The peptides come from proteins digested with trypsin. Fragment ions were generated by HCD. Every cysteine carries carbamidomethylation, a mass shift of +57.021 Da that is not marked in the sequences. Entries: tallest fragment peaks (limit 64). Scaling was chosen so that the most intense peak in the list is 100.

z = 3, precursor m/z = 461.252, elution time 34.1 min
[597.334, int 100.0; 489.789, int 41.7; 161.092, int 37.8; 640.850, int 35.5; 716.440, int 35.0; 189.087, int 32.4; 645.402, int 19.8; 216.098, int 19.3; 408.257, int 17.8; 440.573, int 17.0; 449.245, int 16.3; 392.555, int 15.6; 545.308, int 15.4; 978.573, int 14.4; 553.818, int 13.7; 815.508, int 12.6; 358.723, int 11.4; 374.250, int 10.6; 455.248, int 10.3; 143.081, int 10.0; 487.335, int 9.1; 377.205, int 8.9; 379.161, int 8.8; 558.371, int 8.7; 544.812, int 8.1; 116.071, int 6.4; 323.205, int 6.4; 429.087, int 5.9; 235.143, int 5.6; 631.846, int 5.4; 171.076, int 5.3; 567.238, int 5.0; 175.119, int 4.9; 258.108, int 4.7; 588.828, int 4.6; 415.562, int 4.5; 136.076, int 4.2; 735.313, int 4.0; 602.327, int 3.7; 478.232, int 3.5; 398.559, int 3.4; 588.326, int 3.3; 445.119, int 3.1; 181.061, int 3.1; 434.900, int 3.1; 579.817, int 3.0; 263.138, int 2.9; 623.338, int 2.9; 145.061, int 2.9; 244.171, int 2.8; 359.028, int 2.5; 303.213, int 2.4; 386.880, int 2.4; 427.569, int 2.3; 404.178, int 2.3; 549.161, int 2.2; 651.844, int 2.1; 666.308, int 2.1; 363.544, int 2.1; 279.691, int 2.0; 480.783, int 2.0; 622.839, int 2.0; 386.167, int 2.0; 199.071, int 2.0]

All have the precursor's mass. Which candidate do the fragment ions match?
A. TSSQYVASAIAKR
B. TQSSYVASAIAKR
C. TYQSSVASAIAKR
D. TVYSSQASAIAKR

A. Matched b and y ion counts: 22 for A, 19 for B, 16 for C and 13 for D.

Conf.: 0.99
Fragment matches:
y11^2 597.33
y9^2 489.79
a2 161.09
y12^2 640.85
y7 716.44
b2 189.09
y6 645.40
int. SQ 216.10
y8^2 408.26
y10-17^2 545.31
y9 978.57
y10^2 553.82
y8 815.51
y7^2 358.72
y3 374.25
p-18^3 455.25
y4 487.34
int. SQY 379.16
y5 558.37
y10-18^2 544.81
y6^2 323.21
int. YV-28 235.14
y12-18^2 631.85
b2-18 171.08
b5 567.24
y1 175.12
b3-18 258.11
y11-18^2 M+1 588.83
imm Y 136.08
int. SQYV 478.23
y11^3 398.56
y11-18^2 588.33
int. YV 263.14
y4^2 244.17
y2 303.21
y12^3 427.57
b4 404.18
b6 666.31
y5^2 279.69
y9-18^2 480.78
b4-18 386.17